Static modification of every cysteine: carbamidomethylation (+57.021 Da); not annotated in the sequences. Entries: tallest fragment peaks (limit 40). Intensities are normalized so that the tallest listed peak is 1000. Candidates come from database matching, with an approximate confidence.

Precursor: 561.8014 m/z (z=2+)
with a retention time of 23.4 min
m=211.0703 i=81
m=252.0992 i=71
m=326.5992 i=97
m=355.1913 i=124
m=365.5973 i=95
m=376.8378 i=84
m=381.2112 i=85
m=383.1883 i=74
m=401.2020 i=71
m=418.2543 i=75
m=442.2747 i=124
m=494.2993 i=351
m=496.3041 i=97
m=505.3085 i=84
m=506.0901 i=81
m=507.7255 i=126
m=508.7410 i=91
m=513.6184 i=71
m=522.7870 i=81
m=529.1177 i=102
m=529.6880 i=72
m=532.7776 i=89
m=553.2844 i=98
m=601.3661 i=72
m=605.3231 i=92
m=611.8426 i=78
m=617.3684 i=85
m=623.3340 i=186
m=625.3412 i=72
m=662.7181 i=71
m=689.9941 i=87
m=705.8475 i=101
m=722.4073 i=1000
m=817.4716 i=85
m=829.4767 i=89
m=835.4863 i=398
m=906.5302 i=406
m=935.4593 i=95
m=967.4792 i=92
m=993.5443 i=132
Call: (+42.01)-SSAIVEIFSK
Match confidence: medium, 80%
Lower-ranked matches: something else - very low, 20%
Precursor neutral mass: 1121.588 Da
Peak annotations:
381.2112,y3
383.1883,b4-H2O
401.2020,b4
418.2543,y7 2+
494.2993,y4
553.2844,parent-NH3 2+
605.3231,y5-H2O
623.3340,y5
722.4073,y6
817.4716,y7-H2O
835.4863,y7
906.5302,y8
993.5443,y9

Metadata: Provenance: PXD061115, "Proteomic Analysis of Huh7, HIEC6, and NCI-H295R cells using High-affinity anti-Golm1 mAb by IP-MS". The biological source of the sample is Homo sapiens. Conditions of this sample: strain: HIEC-6; treatment: anti-Golm1 (GP73) antibody pull-down; extract: immunoprecipitation. Peptides were produced with trypsin as the protease. The measurements were made on Bruker Daltonics timsTOF series.